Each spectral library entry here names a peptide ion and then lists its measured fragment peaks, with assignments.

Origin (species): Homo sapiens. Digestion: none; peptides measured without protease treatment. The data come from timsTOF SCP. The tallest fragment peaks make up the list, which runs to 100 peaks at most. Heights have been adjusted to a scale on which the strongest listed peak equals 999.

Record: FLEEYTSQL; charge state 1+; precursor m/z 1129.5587
216.0960	149	?
260.1630	113	y2
261.1600	307	b2
267.1250	106	?
311.1520	175	?
317.1690	177	?
321.1190	90	?
330.1750	126	?
341.2050	84	?
344.1930	194	?
347.1990	142	y3
354.1690	86	LEE-H2O internal
358.1500	153	?
363.1270	116	?
372.1790	254	LEE internal
376.1580	161	?
379.2040	230	?
388.1490	129	?
390.2060	878	b3
392.2060	92	?
394.1840	194	?
404.1470	136	EEY-H2O internal
422.1590	768	EEY internal
424.2260	147	?
427.1640	160	?
429.1700	121	?
430.2360	209	y4-H2O
432.2150	209	?
440.1800	374	?
443.2450	133	?
448.2450	264	y4
459.2160	131	?
463.1910	275	?
471.2680	277	?
475.1920	120	?
477.2180	332	?
478.1970	115	?
480.2110	181	YTSQ internal
487.1810	363	?
491.2510	492	a4
506.1940	112	?
508.2400	291	?
519.2470	840	b4
523.2100	999	EEYT internal
531.2630	86	?
533.1990	98	?
547.2330	165	?
551.2080	134	?
553.2700	231	?
556.2010	130	?
561.2660	134	?
565.2410	121	?
574.2190	285	?
576.2730	156	?
591.2740	292	?
602.2810	165	?
606.2850	152	?
609.3110	144	?
611.3030	130	y5
618.2770	231	?
620.2870	509	?
626.3100	289	?
631.2460	140	?
636.3050	168	?
637.2760	250	?
648.2790	111	?
652.2660	275	?
654.3090	990	?
656.2940	258	?
664.2950	177	b5-H2O
682.3110	292	b5
686.3110	258	?
688.3250	379	?
695.3240	181	?
716.3530	145	?
722.3300	96	y6-H2O
723.3350	237	y6-NH3
738.3260	371	?
740.3560	232	y6
754.3530	225	?
758.3920	119	?
761.3680	169	?
765.3440	217	b6-H2O
772.3480	89	?
783.3620	559	b6
816.3410	166	?
833.3830	185	?
834.3680	405	?
851.3940	92	y7-H2O
853.3870	155	?
869.4000	96	y7
870.4140	171	b7
887.4040	103	?
906.3770	92	?
980.4500	151	b8-H2O
998.4650	164	b8
1015.3610	90	?
1037.5031	97	?
1102.5280	101	?
1111.5500	109	p-H2O
Est. probability: 99%

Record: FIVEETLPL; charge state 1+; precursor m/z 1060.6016
201.1240	30	?
217.1090	32	?
225.1140	45	?
229.1580	120	y2
233.1600	30	a2
239.1510	52	?
243.1260	104	?
259.0960	30	?
261.1590	100	b2
271.1700	31	?
287.1530	222	?
289.1920	48	?
295.1760	32	?
297.1140	46	?
301.1720	41	?
326.1740	58	?
327.2020	40	?
331.1780	216	?
342.1350	93	?
342.2410	79	y3
358.1610	113	VEE internal
360.1540	123	?
360.2380	92	b3
362.2150	71	?
372.1800	40	?
375.2070	289	?
378.1700	32	?
387.1900	46	?
406.1640	60	?
409.2120	62	?
415.2410	37	?
419.2300	309	?
429.2860	83	?
435.2500	35	?
437.2440	37	?
441.2010	245	?
442.1960	53	?
443.2630	71	?
455.2170	262	?
457.2770	135	?
459.2200	114	?
461.2760	132	a4
463.2520	143	?
471.2580	140	b4-H2O
473.2380	252	?
489.2000	68	?
489.2720	395	b4
505.2250	50	?
507.2060	94	?
507.2820	186	?
509.2550	51	?
519.2480	66	?
544.2970	102	?
551.3110	37	?
554.2840	291	?
556.3530	55	?
557.3700	102	?
562.3250	34	?
572.3140	244	y5
573.3020	62	?
575.2810	129	?
587.3280	44	?
588.2700	44	?
589.2650	85	?
590.3220	155	a5
592.2960	92	?
599.3230	41	?
600.3020	82	b5-H2O
602.2830	242	?
606.2730	84	?
618.3140	225	b5
620.2940	304	?
634.2240	41	?
639.3470	70	?
640.2640	44	?
644.2950	30	?
647.3430	31	?
657.3800	54	?
667.3610	88	?
671.2750	35	?
674.3620	34	?
675.3340	130	?
685.3810	147	?
688.3540	59	?
690.3320	39	?
691.3670	176	a6
701.3540	999	y6
715.3760	35	?
719.3620	461	b6
769.4080	130	?
774.1560	40	?
780.4410	30	?
787.4420	80	?
804.4500	34	a7
814.4300	199	b7-H2O
832.4570	95	b7
1015.5730	51	?
1042.5680	37	p-H2O
1043.6610	43	?
1044.5070	39	?
Est. probability: 99%

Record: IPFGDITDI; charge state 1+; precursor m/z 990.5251
240.1420	25	?
245.1280	23	PF internal
251.2120	24	?
287.1510	25	?
302.1530	88	PFG internal
312.1570	21	?
316.1700	28	?
320.1280	51	FGD internal
343.1650	31	?
357.1630	36	?
358.2060	50	?
371.1680	53	?
376.1850	28	?
384.1930	21	?
387.0970	25	?
387.1960	117	?
388.1570	28	?
399.1630	37	?
408.1600	23	?
411.1700	60	?
415.2270	83	?
417.1790	535	PFGD internal
427.2320	38	?
434.2030	43	?
440.2100	22	?
443.1940	28	?
445.1690	21	?
464.1990	28	?
475.2290	22	?
479.2290	22	?
480.3270	35	?
484.2070	114	?
497.2310	31	?
502.2670	162	a5
504.2760	45	?
512.2510	165	b5-H2O
515.4070	26	?
516.2390	21	?
528.2480	23	?
530.2630	999	b5
533.1100	25	?
533.2060	36	?
535.2870	23	?
578.3330	35	?
588.3310	24	?
591.2740	28	?
597.3350	44	?
603.2300	38	?
604.3210	27	?
612.2690	33	?
613.2990	173	?
614.3710	30	?
615.3470	629	a6
631.3110	277	PFGDIT internal
633.3100	128	y6
643.3470	653	b6
643.4330	25	?
672.2560	26	?
672.3730	32	?
675.3540	21	?
692.3510	22	?
697.4310	39	?
699.3670	24	?
700.3790	90	?
702.1350	35	?
705.0740	22	?
709.4310	22	?
712.2780	36	?
713.3880	38	?
716.4000	37	a7
721.4800	24	?
726.3850	147	b7-H2O
728.3200	25	?
744.3970	206	b7
746.3370	212	?
759.3750	29	?
763.4020	31	?
780.3790	155	y7
813.3930	31	?
816.4140	24	?
831.4190	42	a8
841.4130	24	b8-H2O
852.5040	25	?
859.4250	312	b8
868.3840	36	?
875.5040	27	?
876.4460	25	?
877.4360	988	y8
887.2510	21	?
908.4360	43	?
911.5610	29	?
919.5050	26	?
932.3950	54	?
944.5020	32	?
946.3340	28	?
946.5010	66	?
971.5320	28	?
972.5220	380	p-H2O
974.4120	22	?
994.0540	26	?
Est. probability: 99%